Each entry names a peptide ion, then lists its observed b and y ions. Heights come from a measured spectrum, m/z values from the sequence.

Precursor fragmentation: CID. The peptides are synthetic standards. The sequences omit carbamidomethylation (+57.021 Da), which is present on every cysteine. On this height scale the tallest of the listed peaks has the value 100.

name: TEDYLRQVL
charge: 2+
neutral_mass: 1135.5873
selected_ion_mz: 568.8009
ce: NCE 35
productMz: [231.098,231.170,258.169,314.711,346.124,359.229,389.690,396.242,453.719,453.756,503.254,509.188,515.330,518.277,622.272,628.414,778.373,791.477,906.432,906.504,1005.500,1035.547]
rel_int: [13,13,1,1,7,6,1,1,24,24,100,5,15,1,6,10,7,7,44,44,9,1]
ion: ["b2","y2","y4 2+","y5 2+","b3","y3","b6 2+","y6 2+","b7 2+","y7 2+","b8 2+","b4","y4","y8 2+","b5","y5","b6","y6","b7","y7","b8","y8"]

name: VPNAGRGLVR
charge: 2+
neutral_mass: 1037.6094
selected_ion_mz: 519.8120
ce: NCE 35
productMz: [175.119,197.128,274.187,298.169,300.701,311.171,326.680,329.211,364.730,382.208,383.222,387.271,421.751,432.756,439.230,444.293,470.278,595.331,600.394,652.353,657.415,728.453,765.437,842.495,864.505,939.548]
rel_int: [16,2,2,1,1,2,1,1,4,2,3,2,6,1,100,14,41,4,20,1,2,1,8,2,21,1]
ion: ["y1","b2","y2","b6 2+","y5 2+","b3","b7 2+","y6 2+","y7 2+","b4","b8 2+","y3","y8 2+","b9 2+","b5","y4","y9 2+","b6","y5","b7","y6","y7","b8","y8","b9","y9"]

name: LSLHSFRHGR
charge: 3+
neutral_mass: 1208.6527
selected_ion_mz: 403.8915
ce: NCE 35
productMz: [175.119,185.103,201.123,226.137,232.140,263.154,269.653,314.207,336.688,343.187,380.204,421.238,448.734,451.266,489.767,505.276,518.278,525.300,538.298,548.792,759.401,841.468]
rel_int: [2,3,15,1,1,1,1,11,4,1,39,4,99,6,1,100,2,1,1,97,1,1]
ion: ["y1","y3 2+","b2","b4 2+","y2","y4 2+","b5 2+","b3","y5 2+","b6 2+","y6 2+","b7 2+","y7 2+","b4","b8 2+","y8 2+","b9 2+","y4","b5","y9 2+","y6","b7"]